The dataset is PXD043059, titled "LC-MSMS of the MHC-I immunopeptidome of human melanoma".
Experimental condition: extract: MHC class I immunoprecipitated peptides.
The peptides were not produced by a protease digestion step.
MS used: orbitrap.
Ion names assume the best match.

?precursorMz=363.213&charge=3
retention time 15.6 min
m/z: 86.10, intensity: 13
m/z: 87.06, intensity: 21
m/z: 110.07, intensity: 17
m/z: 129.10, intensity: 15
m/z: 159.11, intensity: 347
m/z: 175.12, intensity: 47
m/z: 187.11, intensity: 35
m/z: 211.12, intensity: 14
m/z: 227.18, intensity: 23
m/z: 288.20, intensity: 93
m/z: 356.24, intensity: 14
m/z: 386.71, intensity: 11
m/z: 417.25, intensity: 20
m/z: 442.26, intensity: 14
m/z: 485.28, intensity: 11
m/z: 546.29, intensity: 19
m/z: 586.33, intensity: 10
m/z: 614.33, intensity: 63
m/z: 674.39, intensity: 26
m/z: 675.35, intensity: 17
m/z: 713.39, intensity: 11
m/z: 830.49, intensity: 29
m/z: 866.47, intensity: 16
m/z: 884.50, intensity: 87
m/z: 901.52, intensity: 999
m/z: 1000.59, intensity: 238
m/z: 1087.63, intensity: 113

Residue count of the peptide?
Number of residues: 9.

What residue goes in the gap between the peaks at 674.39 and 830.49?
The gap equals 156.10 and corresponds to arginine (R), which has a residue mass of 156.10.

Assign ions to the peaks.
86.10: L/I immonium
159.11: a2
175.12: y1
187.11: b2
288.20: y2
356.24: internal ARK
417.25: y3
442.26: y7-18(2+)
485.28: internal ARKE
546.29: y4
674.39: y5
830.49: y6
884.50: y7-17
901.52: y7
1000.59: y8
1087.63: parent

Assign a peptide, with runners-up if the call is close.
1) SVARKEELR (confidence 0.99)

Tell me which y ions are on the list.
y1, y2, y3, y4, y5, y6, y7 and y8.

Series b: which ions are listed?
b2.

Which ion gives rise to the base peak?
m/z 901.52 is identified as y7, representing the last 7 residues (ARKEELR), charge 1+.